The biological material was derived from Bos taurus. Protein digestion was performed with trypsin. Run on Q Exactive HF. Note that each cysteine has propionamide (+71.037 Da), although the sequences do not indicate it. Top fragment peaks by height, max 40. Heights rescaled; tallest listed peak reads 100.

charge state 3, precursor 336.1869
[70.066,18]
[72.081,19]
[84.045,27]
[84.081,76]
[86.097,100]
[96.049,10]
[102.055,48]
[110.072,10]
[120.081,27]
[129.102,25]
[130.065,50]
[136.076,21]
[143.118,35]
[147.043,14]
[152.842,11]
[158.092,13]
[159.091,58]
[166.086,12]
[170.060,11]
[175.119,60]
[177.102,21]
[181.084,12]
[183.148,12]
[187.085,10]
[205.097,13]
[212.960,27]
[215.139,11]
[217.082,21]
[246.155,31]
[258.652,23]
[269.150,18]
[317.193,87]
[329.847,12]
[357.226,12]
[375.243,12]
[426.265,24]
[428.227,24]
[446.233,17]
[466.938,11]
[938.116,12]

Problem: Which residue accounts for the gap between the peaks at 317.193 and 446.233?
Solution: Between the peaks lies a gap of 129.040, matching glutamate (E), for which the residue mass is 129.043.

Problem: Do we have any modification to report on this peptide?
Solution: No, nothing to report.

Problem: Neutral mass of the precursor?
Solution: First m/z − 1.00728, then × 3: 1005.539 Da.

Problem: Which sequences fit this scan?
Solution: KFVWEAAR [0.99]

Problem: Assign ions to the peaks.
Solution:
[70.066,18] unknown
[72.081,19] imm. V
[84.045,27] imm. E-18
[84.081,76] imm. K-17
[86.097,100] unknown
[96.049,10] unknown
[102.055,48] imm. E
[110.072,10] unknown
[120.081,27] imm. F
[129.102,25] unknown
[130.065,50] unknown
[136.076,21] unknown
[143.118,35] unknown
[147.043,14] unknown
[152.842,11] unknown
[158.092,13] y1-17
[159.091,58] imm. W
[166.086,12] unknown
[170.060,11] unknown
[175.119,60] y1
[177.102,21] unknown
[181.084,12] unknown
[183.148,12] unknown
[187.085,10] unknown
[205.097,13] unknown
[212.960,27] unknown
[215.139,11] unknown
[217.082,21] unknown
[246.155,31] y2
[258.652,23] unknown
[269.150,18] unknown
[317.193,87] y3
[329.847,12] unknown
[357.226,12] b3-18
[375.243,12] b3
[426.265,24] unknown
[428.227,24] y4-18
[446.233,17] y4
[466.938,11] unknown
[938.116,12] unknown